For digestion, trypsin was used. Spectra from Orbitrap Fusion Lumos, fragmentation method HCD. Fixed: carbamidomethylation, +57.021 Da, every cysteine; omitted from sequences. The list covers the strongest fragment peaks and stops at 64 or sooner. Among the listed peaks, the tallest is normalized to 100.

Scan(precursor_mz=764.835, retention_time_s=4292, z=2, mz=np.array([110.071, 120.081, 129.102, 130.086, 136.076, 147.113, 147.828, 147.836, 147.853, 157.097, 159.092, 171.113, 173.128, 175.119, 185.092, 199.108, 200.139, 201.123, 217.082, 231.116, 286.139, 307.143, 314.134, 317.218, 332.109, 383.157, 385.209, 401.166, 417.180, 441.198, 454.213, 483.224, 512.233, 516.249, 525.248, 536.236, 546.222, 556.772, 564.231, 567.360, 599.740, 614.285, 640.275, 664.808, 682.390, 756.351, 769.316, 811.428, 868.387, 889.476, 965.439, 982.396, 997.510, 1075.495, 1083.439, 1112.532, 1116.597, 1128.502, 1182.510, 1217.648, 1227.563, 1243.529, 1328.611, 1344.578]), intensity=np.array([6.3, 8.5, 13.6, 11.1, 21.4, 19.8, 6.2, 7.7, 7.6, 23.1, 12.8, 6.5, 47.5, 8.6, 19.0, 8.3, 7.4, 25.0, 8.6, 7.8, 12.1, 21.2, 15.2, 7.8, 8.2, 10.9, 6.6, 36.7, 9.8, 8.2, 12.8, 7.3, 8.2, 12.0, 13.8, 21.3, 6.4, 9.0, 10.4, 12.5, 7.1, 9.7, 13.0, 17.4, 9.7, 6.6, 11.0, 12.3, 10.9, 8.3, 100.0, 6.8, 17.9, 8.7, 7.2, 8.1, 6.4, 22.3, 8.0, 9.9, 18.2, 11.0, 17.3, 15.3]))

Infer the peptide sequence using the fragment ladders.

Neutral mass 1527.655 Da (precursor m/z 764.835, 2+).

y-ion series, C-terminus onward, starting at 19.018 (water plus a proton):
y1 147.113: +128.095 = K
y2 307.143: +160.030 = C(+57.02)
y3 454.213: +147.070 = F
y4 525.248: +71.035 = A
y5 640.275: +115.027 = D
y6 769.316: +129.041 = E
y7 868.387: +99.071 = V
y8 965.439: +97.052 = P
y9 1128.502: +163.063 = Y
y10 1243.529: +115.027 = D
y11 1344.578: +101.049 = T
Subtract the last y ion from the whole peptide (MH+): 184.08 = maybe P + S; order not shown

In the b series, reading runs from the N-terminus and begins at a proton (1.007):
b2 185.092: +184.085 = maybe P + S; order not shown
b3 286.139: +101.047 = T
b4 401.166: +115.027 = D
b5 564.231: +163.065 = Y

Sequence with mass gaps: [184.085 Da]TDYPVEDAFCK.

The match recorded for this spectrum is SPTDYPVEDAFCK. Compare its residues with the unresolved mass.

184.085 Da is SP, whose residues add up to 184.085.
The whole peptide comes to 1527.655 Da, against 1527.655 measured.

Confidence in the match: 0.99
Ions assigned:
120.08 imm F
129.10 y1-H2O+
130.09 y1-NH3+
136.08 imm Y
147.11 y1+
157.10 a2+
171.11 int(PT-CO)
185.09 b2+
199.11 int(PT)
217.08 int(TD)
286.14 b3+
307.14 y2+
314.13 int(PTD)
383.16 b4-H2O+
401.17 b4+
441.20 int(PVED)
454.21 y3+
483.22 y8++
512.23 int(PVEDA)
525.25 y4+
536.24 a5+
546.22 b5-H2O+
564.23 b5+
640.28 y5+
769.32 y6+
868.39 y7+
965.44 y8+
1128.50 y9+
1243.53 y10+
1344.58 y11+